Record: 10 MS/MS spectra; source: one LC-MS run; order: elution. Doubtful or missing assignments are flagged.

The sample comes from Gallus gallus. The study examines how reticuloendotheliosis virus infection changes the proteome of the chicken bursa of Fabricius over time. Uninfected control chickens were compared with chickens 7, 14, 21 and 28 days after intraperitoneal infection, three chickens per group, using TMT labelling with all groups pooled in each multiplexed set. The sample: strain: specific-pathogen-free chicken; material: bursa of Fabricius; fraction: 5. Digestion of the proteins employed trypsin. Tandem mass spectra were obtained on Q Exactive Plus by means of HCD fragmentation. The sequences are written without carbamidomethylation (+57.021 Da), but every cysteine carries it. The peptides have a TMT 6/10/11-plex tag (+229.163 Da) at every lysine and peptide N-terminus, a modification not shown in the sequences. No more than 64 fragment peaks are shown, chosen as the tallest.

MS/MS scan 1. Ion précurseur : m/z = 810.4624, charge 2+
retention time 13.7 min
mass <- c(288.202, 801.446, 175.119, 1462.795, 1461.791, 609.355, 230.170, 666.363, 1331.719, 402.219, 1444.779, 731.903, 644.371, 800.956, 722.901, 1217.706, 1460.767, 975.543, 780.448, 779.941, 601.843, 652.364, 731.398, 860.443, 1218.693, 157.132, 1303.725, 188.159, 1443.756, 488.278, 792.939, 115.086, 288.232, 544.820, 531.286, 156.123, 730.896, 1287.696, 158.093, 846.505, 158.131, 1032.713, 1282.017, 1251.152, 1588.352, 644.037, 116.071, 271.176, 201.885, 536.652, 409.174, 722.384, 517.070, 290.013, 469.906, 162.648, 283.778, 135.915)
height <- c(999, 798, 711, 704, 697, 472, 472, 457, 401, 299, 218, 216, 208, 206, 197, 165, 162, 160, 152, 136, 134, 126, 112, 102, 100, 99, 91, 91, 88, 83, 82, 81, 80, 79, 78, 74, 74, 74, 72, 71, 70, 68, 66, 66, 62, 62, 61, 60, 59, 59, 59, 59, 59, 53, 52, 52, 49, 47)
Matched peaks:
ion	m/z
y1+ +R	175.119
y2+ +I	288.202
y4+ +NE	531.286
y5+ +I	644.371
y7+ +SE	860.443
y8+ +K	1217.706
y8++	609.355
b2+ +GD	402.219
b4+ +KS	846.505
b5+ +E	975.543
b5++	488.278
b6++ +I	544.820
b7++ +N	601.843
b8+ +E	1331.719
b8++	666.363
b9++ +I	722.901
y1-NH3+	158.093
y2-NH3+	271.176
a8+	1303.725
precursor-H2O++	800.956
precursor-NH3++	801.446
tag ion	230.170
Hits:
- GDKSEINEIR via the M+1 peak - very strong
PTMs: only the fixed ones; Intensity explained: 59%

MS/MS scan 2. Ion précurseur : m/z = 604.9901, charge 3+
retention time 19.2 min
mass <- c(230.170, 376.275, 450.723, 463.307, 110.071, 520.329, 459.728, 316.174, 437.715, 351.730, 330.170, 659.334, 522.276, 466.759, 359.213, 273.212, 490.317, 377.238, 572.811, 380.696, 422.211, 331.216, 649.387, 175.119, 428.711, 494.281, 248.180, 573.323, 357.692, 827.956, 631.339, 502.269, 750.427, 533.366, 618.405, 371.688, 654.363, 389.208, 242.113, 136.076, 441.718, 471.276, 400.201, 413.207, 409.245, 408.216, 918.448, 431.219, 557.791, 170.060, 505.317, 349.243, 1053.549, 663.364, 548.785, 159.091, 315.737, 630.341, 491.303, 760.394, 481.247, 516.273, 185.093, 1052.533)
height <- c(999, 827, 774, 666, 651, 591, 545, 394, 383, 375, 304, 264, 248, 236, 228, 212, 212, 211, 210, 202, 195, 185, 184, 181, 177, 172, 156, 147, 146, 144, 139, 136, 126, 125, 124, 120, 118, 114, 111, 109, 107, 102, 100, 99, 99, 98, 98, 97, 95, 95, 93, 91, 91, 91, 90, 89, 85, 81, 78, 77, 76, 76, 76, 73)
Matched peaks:
ion	m/z
y1+ +K	376.275
y2+ +S	463.307
b1+ +E	359.213
b2+ +Y	522.276
b3+ +H	659.334
b3++	330.170
b4++ +T	380.696
b5++ +T	431.219
b6+ +G	918.448
b6++	459.728
b7++ +L	516.273
y3-H2O+	663.364
b4-H2O++	371.688
b5-H2O++	422.211
b6-H2O++	450.723
b8-H2O++	557.791
a1+	331.216
a2+	494.281
a3+	631.339
imm H	110.071
imm Y	136.076
imm W	159.091
tag ion	230.170
Hits:
- EYHTTGLTW(+31.99)SK - very weak

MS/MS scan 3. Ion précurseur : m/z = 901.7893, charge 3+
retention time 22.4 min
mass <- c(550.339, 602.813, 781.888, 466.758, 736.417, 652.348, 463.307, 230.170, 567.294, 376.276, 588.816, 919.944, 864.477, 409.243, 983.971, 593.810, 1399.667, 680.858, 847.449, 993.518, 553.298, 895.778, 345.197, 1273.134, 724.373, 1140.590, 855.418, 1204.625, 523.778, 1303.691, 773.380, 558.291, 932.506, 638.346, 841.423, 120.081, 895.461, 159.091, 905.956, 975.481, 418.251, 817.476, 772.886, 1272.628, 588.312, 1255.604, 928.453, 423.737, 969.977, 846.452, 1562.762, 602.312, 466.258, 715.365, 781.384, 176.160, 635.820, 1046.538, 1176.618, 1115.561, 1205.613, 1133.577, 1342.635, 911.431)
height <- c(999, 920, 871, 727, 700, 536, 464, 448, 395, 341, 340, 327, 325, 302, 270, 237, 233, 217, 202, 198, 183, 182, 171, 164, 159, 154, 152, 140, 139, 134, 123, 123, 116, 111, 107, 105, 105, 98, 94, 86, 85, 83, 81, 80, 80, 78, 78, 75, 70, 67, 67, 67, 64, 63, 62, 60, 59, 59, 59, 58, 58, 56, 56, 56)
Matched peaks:
ion	m/z
y1+ +K	376.276
y2+ +S	463.307
y3+ +S	550.339
y4+ +W	736.417
y5+ +Q	864.477
y6+ +E	993.518
y7+ +F	1140.590
y8+ +D	1255.604
y9+ +S	1342.635
y10+ +G	1399.667
b1+ +D	345.197
b3+ +KD	817.476
b3++	409.243
b4+ +D	932.506
b4++	466.758
b5++ +N	523.778
b6+ +S	1133.577
b6++	567.294
b7+ +A	1204.625
b7++	602.813
b8+ +V	1303.691
b8++	652.348
b9++ +G	680.858
b10++ +S	724.373
b11+ +D	1562.762
b11++	781.888
b12++ +F	855.418
b13++ +E	919.944
b14++ +Q	983.971
y5-NH3+	847.449
y5-H2O++	423.737
b6-H2O+	1115.561
b6-H2O++	558.291
b7-H2O++	593.810
b10-H2O++	715.365
b11-H2O++	772.886
b11-NH3++	773.380
b13-NH3++	911.431
a7+	1176.618
precursor-NH3+++	895.778
imm F	120.081
imm W	159.091
tag ion	230.170
Hits:
- DKDDNSAVGSDFEQWSSK via the M+1 peak - very strong
PTMs: only the fixed ones; Intensity explained: 84%

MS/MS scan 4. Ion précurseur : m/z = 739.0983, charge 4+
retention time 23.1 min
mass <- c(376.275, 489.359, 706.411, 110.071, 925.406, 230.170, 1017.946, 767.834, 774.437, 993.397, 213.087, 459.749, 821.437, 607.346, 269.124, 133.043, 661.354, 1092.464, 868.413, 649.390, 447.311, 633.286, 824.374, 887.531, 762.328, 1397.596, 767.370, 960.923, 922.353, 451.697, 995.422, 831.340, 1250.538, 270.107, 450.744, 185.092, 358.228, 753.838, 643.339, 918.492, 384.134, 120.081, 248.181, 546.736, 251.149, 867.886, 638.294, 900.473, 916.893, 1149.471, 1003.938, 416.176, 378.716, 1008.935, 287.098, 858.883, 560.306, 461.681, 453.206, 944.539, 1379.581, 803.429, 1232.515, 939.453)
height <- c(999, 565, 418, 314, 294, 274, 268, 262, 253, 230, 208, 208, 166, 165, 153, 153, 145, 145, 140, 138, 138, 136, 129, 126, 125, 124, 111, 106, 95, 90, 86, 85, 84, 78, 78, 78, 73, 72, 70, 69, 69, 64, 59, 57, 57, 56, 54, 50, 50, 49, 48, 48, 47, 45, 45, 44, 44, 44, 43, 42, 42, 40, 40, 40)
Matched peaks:
ion	m/z
y1+ +K	376.275
y2+ +L	489.359
y3+ +C	649.390
y4+ +G	706.411
y5+ +D	821.437
y6+ +P	918.492
y6++	459.749
b1+ +Q	358.228
b3+ +CD	633.286
b4+ +E	762.328
b5+ +C	922.353
b6+ +A	993.397
b7+ +V	1092.464
b9+ +GT	1250.538
b10+ +F	1397.596
b11++ +H	767.834
b12++ +L	824.374
b13++ +S	867.886
b14++ +D	925.406
b15++ +A	960.923
b16++ +N	1017.946
b20++	1232.515
y5-H2O+	803.429
y6-H2O+	900.473
y6-H2O++	450.744
b10-H2O+	1379.581
b13-H2O++	858.883
b14-NH3++	916.893
b16-H2O++	1008.935
internal PD-CO	185.092
internal PD	213.087
internal HL	251.149
internal PDG	270.107
internal HLSD	453.206
imm H	110.071
imm F	120.081
imm C(cam)	133.043
tag ion	230.170
Hits:
- QCDECAVGTFHLSDANPDGCLK via the M+1 peak - very strong
PTMs: only the fixed ones; Intensity explained: 74%

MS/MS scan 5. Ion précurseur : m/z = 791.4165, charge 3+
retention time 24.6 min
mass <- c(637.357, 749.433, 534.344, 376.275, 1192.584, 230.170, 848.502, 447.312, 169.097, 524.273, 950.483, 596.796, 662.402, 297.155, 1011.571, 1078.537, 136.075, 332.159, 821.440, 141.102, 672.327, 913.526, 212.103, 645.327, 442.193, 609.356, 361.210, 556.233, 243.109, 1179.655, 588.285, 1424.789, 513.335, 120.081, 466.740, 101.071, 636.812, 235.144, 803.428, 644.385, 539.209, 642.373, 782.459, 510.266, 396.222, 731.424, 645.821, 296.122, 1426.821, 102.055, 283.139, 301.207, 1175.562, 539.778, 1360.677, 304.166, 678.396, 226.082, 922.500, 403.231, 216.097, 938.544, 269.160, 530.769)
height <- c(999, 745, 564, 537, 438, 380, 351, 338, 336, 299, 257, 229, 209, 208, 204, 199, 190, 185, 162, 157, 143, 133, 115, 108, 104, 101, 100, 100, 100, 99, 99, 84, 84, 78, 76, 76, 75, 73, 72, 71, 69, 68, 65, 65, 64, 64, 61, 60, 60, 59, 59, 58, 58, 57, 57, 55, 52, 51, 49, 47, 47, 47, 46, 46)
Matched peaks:
ion	m/z
y1+ +K	376.275
y2+ +A	447.312
y3+ +S	534.344
y4+ +Q	662.402
y5+ +S	749.433
y6+ +V	848.502
y7+ +Y	1011.571
y9+ +PA	1179.655
b1+ +M	361.210
b2+ +Y	524.273
b3+ +L	637.357
b5+ +PS	821.440
b6+ +E	950.483
b7+ +Q	1078.537
b8+ +N	1192.584
b10+ +PA	1360.677
y4-H2O+	644.385
y5-H2O+	731.424
b5-H2O+	803.428
b8-NH3+	1175.562
a3+	609.356
internal PA-CO	141.102
internal PA	169.097
internal NP	212.103
internal SQ	216.097
internal QN	243.109
internal NPA	283.139
internal PAY	332.159
internal PSEQ	442.193
internal PSEQN	556.233
imm Q	101.071
imm E	102.055
imm Y	136.075
tag ion	230.170
Hits:
- MYLPSEQNPAYVSQSAK via the M+1 peak - very strong
PTMs: only the fixed ones; Intensity explained: 76%

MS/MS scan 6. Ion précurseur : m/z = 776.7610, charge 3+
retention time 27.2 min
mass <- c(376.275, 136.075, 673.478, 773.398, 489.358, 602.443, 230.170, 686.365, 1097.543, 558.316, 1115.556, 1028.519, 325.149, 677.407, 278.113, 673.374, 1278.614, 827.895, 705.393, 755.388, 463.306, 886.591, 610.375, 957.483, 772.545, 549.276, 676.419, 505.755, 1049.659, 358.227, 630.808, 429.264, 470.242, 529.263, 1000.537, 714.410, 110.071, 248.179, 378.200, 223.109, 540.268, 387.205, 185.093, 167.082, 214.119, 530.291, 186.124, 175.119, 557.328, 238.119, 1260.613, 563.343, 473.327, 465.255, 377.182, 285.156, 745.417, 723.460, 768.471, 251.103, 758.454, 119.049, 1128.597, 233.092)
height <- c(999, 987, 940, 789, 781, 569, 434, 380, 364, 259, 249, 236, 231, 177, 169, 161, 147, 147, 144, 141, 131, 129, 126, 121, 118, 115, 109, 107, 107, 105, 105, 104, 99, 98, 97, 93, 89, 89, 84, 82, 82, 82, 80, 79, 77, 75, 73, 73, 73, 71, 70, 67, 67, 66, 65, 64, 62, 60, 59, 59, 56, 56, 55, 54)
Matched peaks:
ion	m/z
y1+ +K	376.275
y2+ +L	489.358
y3+ +L	602.443
y4+ +A	673.478
y5+ +V	772.545
y6+ +N	886.591
y7+ +Y	1049.659
b1+ +Q	358.227
b2+ +A	429.264
b4+ +EQ	686.365
b5+ +S	773.398
b7+ +PS	957.483
b8+ +A	1028.519
b9+ +S	1115.556
b10+ +Y	1278.614
b5-H2O+	755.388
b9-H2O+	1097.543
b10-H2O+	1260.613
internal SP-H2O	167.082
internal SP	185.093
internal NV-CO	186.124
internal NV	214.119
internal SY-CO	223.109
internal SY-H2O	233.092
internal SY	251.103
internal YN	278.113
internal NVA	285.156
internal YNV	377.182
imm Y	136.075
tag ion	230.170
Hits:
- QAEQSPSASYYNVALLK via the M+1 peak - very strong
PTMs: only the fixed ones; Intensity explained: 71%

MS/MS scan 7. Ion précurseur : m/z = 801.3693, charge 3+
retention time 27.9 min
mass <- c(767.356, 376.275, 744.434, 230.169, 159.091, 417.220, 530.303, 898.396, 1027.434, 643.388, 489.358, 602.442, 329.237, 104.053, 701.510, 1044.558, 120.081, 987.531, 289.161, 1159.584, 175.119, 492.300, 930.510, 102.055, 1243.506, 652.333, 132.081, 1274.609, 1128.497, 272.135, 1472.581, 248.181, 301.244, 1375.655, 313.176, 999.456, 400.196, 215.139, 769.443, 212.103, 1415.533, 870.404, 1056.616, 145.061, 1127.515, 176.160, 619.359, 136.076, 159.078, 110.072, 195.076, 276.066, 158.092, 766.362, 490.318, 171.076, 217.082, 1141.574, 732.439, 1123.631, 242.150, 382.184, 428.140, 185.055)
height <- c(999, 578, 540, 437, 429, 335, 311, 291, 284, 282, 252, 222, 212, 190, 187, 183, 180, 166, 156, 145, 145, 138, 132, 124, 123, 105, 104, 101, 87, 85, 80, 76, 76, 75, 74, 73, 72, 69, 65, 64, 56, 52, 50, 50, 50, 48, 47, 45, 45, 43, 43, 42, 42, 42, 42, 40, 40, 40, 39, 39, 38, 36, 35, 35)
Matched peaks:
ion	m/z
y1+ +R	175.119
y2+ +N	289.161
y3+ +Q	417.220
y4+ +I	530.303
y5+ +L	643.388
y6+ +T	744.434
y7+ +W	930.510
y8+ +G	987.531
y9+ +G	1044.558
y10+ +N(+0.98)	1159.584
y11+ +D	1274.609
y12+ +T	1375.655
b1+ +V	329.237
b2+ +Y	492.300
b3+ +C	652.333
b4+ +D	767.356
b5+ +M	898.396
b6+ +E	1027.434
b7+ +T	1128.497
b8+ +D	1243.506
b11+ +N(+0.98)GG	1472.581
y1-NH3+	158.092
y2-NH3+	272.135
y3-NH3+	400.196
y10-H2O+	1141.574
a1+	301.244
a5+	870.404
internal TL	215.139
internal TD	217.082
internal IQ	242.150
internal CD	276.066
imm E	102.055
imm M	104.053
imm Y	136.076
imm W	159.091
tag ion	230.169
Hits:
- VYCDMETDN(+0.98)GGWTLIQNR - very strong
PTMs: deamidation on N9; Intensity explained: 72%

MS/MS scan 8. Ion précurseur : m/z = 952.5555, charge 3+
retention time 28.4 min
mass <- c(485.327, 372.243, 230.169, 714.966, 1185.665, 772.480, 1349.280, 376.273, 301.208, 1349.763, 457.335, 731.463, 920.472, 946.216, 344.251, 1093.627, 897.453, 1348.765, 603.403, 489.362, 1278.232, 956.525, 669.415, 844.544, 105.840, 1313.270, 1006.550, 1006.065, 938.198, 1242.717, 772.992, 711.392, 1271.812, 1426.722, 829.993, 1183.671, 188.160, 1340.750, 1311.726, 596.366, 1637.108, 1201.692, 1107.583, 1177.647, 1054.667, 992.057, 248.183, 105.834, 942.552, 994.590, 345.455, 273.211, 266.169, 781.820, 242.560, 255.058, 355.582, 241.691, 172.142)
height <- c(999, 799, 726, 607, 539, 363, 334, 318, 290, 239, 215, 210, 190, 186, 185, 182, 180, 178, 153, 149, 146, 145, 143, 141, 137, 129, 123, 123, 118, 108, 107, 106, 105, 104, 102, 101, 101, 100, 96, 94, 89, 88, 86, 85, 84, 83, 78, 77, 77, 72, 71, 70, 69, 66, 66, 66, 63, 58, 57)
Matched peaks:
ion	m/z
y1+ +K	376.273
y2+ +L	489.362
y3+ +N	603.403
y4+ +Q	731.463
y5+ +L	844.544
y8++ +KQV	714.966
y9++ +D	772.480
y10++ +D	829.993
y13++ +LSE	994.590
y15++ +PT	1093.627
y17++ +PS	1185.665
b1+ +A	301.208
b2+ +A	372.243
b3+ +L	485.327
b5+ +PS	669.415
b12+	1426.722
b14++ +KQ	956.525
b15++ +V	1006.065
b18++ +LQN	1183.671
a1+	273.211
a2+	344.251
a3+	457.335
precursor-H2O+++	946.216
tag ion	230.169
Hits:
- AALPSPTLSEDDKQVLQNLK via the M+1 peak - very strong
PTMs: only the fixed ones; Intensity explained: 64%

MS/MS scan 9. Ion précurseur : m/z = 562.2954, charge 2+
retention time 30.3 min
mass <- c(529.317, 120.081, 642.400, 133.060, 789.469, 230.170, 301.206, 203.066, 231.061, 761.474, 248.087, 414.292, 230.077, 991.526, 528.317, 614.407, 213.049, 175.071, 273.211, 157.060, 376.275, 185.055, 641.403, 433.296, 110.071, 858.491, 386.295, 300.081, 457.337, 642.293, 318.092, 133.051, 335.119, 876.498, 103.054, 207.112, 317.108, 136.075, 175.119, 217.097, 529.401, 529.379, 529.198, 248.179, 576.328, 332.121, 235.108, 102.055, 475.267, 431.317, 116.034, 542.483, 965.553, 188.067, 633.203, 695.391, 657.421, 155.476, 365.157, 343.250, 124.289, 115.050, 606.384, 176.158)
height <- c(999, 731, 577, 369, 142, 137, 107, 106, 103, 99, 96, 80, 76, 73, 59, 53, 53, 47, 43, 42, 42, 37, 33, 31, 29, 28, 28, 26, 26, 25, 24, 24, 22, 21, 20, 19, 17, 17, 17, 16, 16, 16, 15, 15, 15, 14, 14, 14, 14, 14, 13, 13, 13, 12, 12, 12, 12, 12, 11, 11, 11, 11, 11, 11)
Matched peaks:
ion	m/z
y1+ +N	133.060
y2+ +D	248.087
y3+ +S	335.119
b1+ +A	301.206
b2+ +L	414.292
b3+ +D	529.317
b4+ +L	642.400
b5+ +F	789.469
b6+ +S	876.498
b7+ +D	991.526
y1-H2O+	115.050
y1-NH3+	116.034
y2-H2O+	230.077
y2-NH3+	231.061
y3-H2O+	317.108
y3-NH3+	318.092
b6-H2O+	858.491
a1+	273.211
a2+	386.295
a4+	614.407
a5+	761.474
internal SD-CO	175.071
internal SD-H2O	185.055
internal SD	203.066
internal FS-CO	207.112
internal FS-H2O	217.097
internal FS	235.108
imm F	120.081
tag ion	230.170
Hits:
- ALDLFSDN - very strong
PTMs: only the fixed ones; Intensity explained: 85%; Termini: one end was not made by the enzyme

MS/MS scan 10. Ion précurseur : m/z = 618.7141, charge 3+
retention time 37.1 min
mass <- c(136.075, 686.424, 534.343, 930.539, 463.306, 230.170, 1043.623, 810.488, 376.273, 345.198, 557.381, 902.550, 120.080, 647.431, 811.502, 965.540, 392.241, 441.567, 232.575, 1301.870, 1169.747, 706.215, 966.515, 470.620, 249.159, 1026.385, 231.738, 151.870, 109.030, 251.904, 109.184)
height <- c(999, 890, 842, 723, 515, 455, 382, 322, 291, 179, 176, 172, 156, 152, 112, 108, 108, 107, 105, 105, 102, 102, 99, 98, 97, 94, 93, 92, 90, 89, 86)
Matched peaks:
ion	m/z
y1+ +K	376.273
y2+ +S	463.306
y3+ +A	534.343
y4+ +L	647.431
y5+ +Y	810.488
b3+ +TLI	557.381
b4+ +E	686.424
b6+ +PF	930.539
b7+ +I	1043.623
a6+	902.550
imm F	120.080
imm Y	136.075
tag ion	230.170
Hits:
- TLIEPFIYLASK via the M+1 peak - very strong
PTMs: only the fixed ones; Intensity explained: 77%